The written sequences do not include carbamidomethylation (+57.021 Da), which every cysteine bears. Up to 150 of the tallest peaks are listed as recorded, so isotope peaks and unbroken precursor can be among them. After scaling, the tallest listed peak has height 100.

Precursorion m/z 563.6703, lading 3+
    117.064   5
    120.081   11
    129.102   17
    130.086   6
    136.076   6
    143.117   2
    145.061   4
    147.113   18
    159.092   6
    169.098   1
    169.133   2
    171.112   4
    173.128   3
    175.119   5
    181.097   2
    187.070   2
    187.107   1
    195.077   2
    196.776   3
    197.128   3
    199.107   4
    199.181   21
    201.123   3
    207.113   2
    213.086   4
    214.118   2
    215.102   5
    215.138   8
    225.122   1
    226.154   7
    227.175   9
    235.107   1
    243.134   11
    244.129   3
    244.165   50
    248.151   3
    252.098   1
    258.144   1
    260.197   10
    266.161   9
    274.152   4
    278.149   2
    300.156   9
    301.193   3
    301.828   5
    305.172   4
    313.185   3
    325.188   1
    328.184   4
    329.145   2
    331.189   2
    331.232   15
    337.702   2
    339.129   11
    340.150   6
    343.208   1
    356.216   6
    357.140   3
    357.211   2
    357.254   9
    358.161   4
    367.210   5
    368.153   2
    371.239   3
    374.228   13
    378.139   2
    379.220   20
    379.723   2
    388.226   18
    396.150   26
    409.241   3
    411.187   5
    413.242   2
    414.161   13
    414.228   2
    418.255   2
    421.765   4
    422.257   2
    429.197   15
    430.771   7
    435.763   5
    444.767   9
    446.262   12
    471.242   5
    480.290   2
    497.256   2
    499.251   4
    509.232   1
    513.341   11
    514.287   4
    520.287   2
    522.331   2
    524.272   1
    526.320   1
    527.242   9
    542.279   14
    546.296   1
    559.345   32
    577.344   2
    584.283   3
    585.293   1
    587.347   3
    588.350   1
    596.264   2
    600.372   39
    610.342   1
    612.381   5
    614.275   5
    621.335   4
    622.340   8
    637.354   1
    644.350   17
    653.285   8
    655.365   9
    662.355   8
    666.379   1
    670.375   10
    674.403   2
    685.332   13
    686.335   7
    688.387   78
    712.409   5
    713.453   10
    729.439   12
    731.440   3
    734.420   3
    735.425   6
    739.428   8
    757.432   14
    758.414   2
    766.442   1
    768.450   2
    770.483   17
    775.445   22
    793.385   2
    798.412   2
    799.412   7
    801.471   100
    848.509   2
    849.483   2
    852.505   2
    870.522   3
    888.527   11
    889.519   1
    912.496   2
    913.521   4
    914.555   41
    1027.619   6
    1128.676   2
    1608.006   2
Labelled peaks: 801.471 (y(7)) | 688.387 (y(6)) | 914.555 (y(8)) | 559.345 (y(5)) | 775.445 (b(7)) | 199.181 (internal LL-CO) | 379.220 (b(7)-H2O²⁺) | 147.113 (y(1)) | 388.226 (b(7)²⁺) | 644.350 (b(6)-H2O) | 129.102 (y(1)-H2O) | 429.197 (internal ELDA) | 331.232 (y(3)) | 757.432 (b(7)-H2O) | 446.262 (y(4)) | 243.134 (internal IE) | 888.527 (b(8)) | 670.375 (y(6)-H2O) | 260.197 (y(2)) | 227.175 (internal LL) | 266.161 (b(2)) | 444.767 (b(8)²⁺) | 300.156 (internal LDA) | 215.138 (internal TL) | 662.355 (b(6)) | 130.086 (y(1)-NH3) | 356.216 (internal LIE) | 340.150 (internal ELD-H2O) | 435.763 (b(8)-H2O²⁺) | 367.210 (b(3)) | 471.242 (internal IELD) | 358.161 (internal ELD) | 199.107 (internal TP) | 171.112 (internal TP-CO) | 870.522 (b(8)-H2O) | 409.241 (internal PPTL) | 197.128 (internal TL-H2O) | 248.151 (b(2)-H2O) | 522.331 (internal PPTLL) | 758.414 (b(7)-NH3) | 1128.676 (y(10)) | 181.097 (internal TP-H2O) | 413.242 (internal LDAL) | 187.070 (internal DA) | 379.723 (b(7)-H2O²⁺+i) | 225.122 (internal IE-H2O)
Likeliest peptide: HKTPPTLLIELDALK
ID confidence: almost certain
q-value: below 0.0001
Protein: Helicase-like protein (SMACR_05247, A0A8S8ZWK9)
Protein positions: 621-635
Species: Sordaria macrospora

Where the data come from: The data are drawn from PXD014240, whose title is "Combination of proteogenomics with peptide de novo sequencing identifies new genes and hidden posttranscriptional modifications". Taxon: Sordaria macrospora. The sample: strain: R19027 (wild type); genotype: wild type; genome: PRJNA391581; material: mycelium; time: 7 days; medium: BMM liquid medium; method: trypsin digestion, pH 8. Proteins were digested with trypsin.